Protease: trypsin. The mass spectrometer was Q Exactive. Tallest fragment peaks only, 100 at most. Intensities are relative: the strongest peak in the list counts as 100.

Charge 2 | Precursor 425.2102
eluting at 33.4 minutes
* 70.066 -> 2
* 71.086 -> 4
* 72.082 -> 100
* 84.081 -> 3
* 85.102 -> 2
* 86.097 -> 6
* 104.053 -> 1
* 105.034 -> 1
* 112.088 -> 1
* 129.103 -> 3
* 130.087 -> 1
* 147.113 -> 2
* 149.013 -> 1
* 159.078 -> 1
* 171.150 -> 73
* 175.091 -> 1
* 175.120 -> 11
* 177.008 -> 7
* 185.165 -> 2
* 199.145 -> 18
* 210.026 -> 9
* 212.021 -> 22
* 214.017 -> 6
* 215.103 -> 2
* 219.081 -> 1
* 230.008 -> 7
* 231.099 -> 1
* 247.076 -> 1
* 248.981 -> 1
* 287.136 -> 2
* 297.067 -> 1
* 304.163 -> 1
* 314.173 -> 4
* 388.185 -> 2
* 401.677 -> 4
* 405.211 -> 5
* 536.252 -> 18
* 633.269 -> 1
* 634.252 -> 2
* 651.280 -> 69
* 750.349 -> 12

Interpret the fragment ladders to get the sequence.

The neutral mass calculated from the precursor m/z 425.2102 and charge 2+ is 848.406 Da.

y series, read from the C-terminus, beginning at water plus a proton (19.018):
y1 175.120: +156.102 = R
y2 304.163: +129.043 = E
y3 405.211: +101.048 = T
y4 536.252: +131.041 = M
y5 651.280: +115.028 = D
y6 750.349: +99.069 = V
Beyond the last y ion, up to the whole peptide (MH+): 99.06 = V

Series: b; read from: N-terminus; start: a proton (1.007):
b2 199.145: +198.138 = maybe V + V
b3 314.173: +115.028 = D

Record: peptide VVDMTER, matched; mass 848.406 Da, calculated.

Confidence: firm, 99%
Assigned peaks:
ion	m/z
imm. V	72.082
imm. M	104.053
imm. R-NH3	112.088
a_2	171.150
y_1	175.120
b_2	199.145
internal-VD	215.103
internal-DM-CO	219.081
internal-TE	231.099
internal-DM	247.076
y_2-NH3	287.136
y_2	304.163
b_3	314.173
y_3-NH3	388.185
y_3	405.211
y_4	536.252
y_5-H2O	633.269
y_5-NH3	634.252
y_5	651.280
y_6	750.349